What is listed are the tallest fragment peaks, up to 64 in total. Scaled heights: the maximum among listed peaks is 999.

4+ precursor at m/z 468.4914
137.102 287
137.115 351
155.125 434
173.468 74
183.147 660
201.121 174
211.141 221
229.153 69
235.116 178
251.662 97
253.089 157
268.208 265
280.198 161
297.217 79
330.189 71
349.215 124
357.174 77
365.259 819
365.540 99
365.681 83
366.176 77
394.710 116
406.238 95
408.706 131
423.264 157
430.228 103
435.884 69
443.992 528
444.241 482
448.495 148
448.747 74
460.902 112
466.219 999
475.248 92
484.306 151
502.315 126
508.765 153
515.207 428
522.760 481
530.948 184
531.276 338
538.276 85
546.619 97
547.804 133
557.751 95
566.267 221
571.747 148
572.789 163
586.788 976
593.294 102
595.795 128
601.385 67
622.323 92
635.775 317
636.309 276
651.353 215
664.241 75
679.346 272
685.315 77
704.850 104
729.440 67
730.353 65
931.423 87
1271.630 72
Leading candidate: R[Label:13C(6)15N(4)]IS[Phospho]GC[Carbamidomethyl]LHDIQVHPIK[Label:13C(6)15N(2)]
Confidence in the match: 99%
Next best: none in contention
Calculated mass: 1869.9404 Da; Precursor mass error: -2.1 ppm; Explained intensity: 73%; Taxon: Homo sapiens; Order taken from the database: R1-I2, S3-C5, H7-D8
Assignments:
  137.115 y_1-H2O
  155.125 y_1
  183.147 PI-CO internal
  211.141 PI internal
  235.116 HP internal
  251.662 y_4++
  253.089 HD internal
  268.208 y_2
  280.198 b_2
  349.215 b_3-H3PO4
  357.174 DIQ internal
  365.259 y_3
  365.540 y_9+++
  366.176 LHD internal
  406.238 b_4-H3PO4
  408.706 b_7-H3PO4++
  443.992 precursor-H3PO4++++
  444.241 precursor-H3PO4++++ isotope
  466.219 b_8-H3PO4++
  484.306 y_4-H2O
  502.315 y_4
  515.207 b_8++
  522.760 b_9-H3PO4++
  547.804 y_9++
  566.267 b_5-H3PO4
  571.747 b_9++
  586.788 b_10-H3PO4++
  601.385 y_5
  635.775 b_10++
  664.241 b_5
  679.346 b_6-H3PO4
  685.315 b_11++
  704.850 b_12-H3PO4++
  729.440 y_6
  931.423 b_8-H3PO4
  1271.630 b_11-H3PO4

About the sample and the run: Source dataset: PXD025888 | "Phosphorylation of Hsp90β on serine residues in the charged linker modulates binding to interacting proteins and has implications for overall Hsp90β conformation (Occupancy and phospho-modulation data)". Biological source: Homo sapiens. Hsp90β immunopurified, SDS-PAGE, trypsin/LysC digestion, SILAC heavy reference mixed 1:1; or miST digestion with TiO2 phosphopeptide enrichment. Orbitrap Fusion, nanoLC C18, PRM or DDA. Spectra from Orbitrap Fusion.